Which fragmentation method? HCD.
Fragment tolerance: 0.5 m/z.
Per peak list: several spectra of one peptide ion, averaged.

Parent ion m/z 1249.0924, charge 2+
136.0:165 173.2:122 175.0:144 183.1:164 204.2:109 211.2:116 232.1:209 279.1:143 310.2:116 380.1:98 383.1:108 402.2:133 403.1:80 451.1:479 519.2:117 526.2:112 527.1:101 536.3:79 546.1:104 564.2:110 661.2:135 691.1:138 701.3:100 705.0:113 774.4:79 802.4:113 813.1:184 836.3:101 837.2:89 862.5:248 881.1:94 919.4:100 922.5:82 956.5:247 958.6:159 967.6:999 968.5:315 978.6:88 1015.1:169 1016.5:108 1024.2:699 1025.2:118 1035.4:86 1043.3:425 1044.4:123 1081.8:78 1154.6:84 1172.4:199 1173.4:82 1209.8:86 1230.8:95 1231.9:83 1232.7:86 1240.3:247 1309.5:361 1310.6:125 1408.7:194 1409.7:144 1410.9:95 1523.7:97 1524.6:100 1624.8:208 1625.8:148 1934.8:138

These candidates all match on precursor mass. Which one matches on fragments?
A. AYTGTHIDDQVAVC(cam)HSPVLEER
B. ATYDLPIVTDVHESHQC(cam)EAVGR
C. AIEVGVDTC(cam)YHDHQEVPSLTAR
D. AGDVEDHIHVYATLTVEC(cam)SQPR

Candidate B: ATYDLPIVTDVHESHQC(cam)EAVGR. How many b and y ions does each candidate match? 4 for A, 23 for B, 4 for C and 6 for D.

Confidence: 99%
Fragment matches:
immonium Y 136.0
b2 173.2
y1 175.0
y2 232.1
y4 402.2
b4 451.1
a5 536.3
b5-H2O 546.1
b5 564.2
b6 661.2
y6 691.1
y12^2+ 705.0
b7 774.4
y7-NH3 802.4
y14^2+ 813.1
y15^2+ 862.5
y8 or b9-H2O 956.5
y17-H2O^2+ 958.6
y17^2+ 967.6
y18-H2O^2+ 1015.1
y18^2+ 1024.2
y9 1043.3
y9 iso1 1044.4
y19^2+ 1081.8
y10 1172.4
y10 iso1 1173.4
prec-H2O^2+ 1240.3
y11 1309.5
y11 iso1 1310.6
y12 1408.7
y12 iso1 1409.7
y13 or b14-H2O 1523.7
y14 1624.8
y14 iso1 1625.8